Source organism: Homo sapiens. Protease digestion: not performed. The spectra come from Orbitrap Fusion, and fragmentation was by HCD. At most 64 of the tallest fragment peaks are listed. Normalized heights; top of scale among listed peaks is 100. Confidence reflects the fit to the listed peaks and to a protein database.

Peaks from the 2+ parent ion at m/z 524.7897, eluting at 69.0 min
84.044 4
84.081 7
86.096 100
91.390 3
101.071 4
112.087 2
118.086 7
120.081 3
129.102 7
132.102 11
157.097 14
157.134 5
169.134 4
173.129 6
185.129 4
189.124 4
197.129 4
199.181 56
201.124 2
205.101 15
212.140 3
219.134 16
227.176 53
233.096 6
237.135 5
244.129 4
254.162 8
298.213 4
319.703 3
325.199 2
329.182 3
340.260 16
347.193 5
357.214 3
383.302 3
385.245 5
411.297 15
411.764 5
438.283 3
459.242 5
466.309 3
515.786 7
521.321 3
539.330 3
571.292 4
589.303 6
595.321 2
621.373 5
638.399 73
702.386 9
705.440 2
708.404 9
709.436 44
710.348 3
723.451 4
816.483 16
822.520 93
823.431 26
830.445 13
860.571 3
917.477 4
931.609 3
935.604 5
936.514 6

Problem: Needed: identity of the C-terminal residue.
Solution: Leucine or isoleucine, symbol L/I.

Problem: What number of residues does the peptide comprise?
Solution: It has 9 residues.

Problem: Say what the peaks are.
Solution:
- 132.102: y1 +I
- 219.134: y2 +S
- 347.193: y3 +Q
- 816.483: y7
- 233.096: b2 +TM
- 589.303: b5 +DKL
- 702.386: b6 +I
- 830.445: b7 +Q
- 917.477: b8 +S
- 459.242: b8++
- 201.124: y2-H2O
- 329.182: y3-H2O
- 571.292: b5-H2O
- 205.101: a2
- 515.786: p-H2O++
- 357.214: int DKL
- 84.044: immonium Q-NH3
- 84.081: immonium K-NH3
- 86.096: immonium L/I
- 101.071: immonium Q

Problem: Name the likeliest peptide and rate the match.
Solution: TMDKLIQSI
How sure: 99%
Further peaks fit a co-eluting peptide: LLLAPRPVAV (2+), giving y1 118.086, y2 189.124, b2 227.176, b3 340.260, y4 385.245, b4 411.297, y6 638.399, y7 709.436, y8 822.520, b8 860.571, b9 931.609, y9 935.604